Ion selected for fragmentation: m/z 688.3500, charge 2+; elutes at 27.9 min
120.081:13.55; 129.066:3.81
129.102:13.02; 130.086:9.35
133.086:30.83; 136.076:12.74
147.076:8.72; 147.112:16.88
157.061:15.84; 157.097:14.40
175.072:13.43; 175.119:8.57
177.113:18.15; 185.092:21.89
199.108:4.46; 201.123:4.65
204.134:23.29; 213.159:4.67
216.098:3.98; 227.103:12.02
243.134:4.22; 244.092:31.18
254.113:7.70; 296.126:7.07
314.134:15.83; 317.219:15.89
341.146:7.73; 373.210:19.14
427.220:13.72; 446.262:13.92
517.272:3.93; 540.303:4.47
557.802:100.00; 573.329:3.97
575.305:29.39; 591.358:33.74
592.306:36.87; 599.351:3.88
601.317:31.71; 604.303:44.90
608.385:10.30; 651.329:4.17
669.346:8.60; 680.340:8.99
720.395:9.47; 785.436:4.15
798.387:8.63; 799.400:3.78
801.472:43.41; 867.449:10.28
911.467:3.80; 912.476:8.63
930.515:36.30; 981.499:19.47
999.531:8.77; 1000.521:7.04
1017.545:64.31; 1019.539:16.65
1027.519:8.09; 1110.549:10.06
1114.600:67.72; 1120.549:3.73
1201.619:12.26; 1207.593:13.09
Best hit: SSSPSEILQ(+0.98)ELGK (confidence 0.99)
Modified residues: deamidation on Q9 | Formula: C58H98N14O24 | Mass error: -1.7 ppm | Explained intensity: 65% | Bonds covered: 10 of 12 | Protein: Glutaminase kidney isoform, mitochondrial (GLS, O94925) | Organism: Homo sapiens | Residues whose order the peaks leave open: none
Interpreted peaks: 129.102 = y1-H2O, 130.086 = y1-NH3, 147.076 = a2, 147.112 = y1, 157.061 = b2-H2O, 157.097 = internal SP-CO, 175.072 = b2, 185.092 = internal SP, 204.134 = y2, 243.134 = internal EI, 244.092 = b3-H2O, 296.126 = internal PSE-H2O, 314.134 = internal PSE, 317.219 = y3, 341.146 = b4-H2O, 427.220 = internal PSEI, 446.262 = y4, 540.303 = internal PSEIL, 557.802 = y10^2+, 575.305 = y5, 592.306 = y11-H2O^2+, 601.317 = y11^2+, 669.346 = internal PSEILQ(+0.98), 801.472 = y7, 930.515 = y8, 999.531 = y9-H2O, 1000.521 = y9-NH3, 1017.545 = y9, 1114.600 = y10, 1201.619 = y11

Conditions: Biological source: Homo sapiens. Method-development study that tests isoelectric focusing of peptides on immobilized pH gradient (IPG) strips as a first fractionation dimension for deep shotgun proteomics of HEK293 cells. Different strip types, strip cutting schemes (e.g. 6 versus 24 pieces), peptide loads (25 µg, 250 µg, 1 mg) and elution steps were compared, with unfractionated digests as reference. Conditions of this sample: run type: fraction series; strain: HEK293; material: cells; fraction: 09. The fragments were produced by HCD.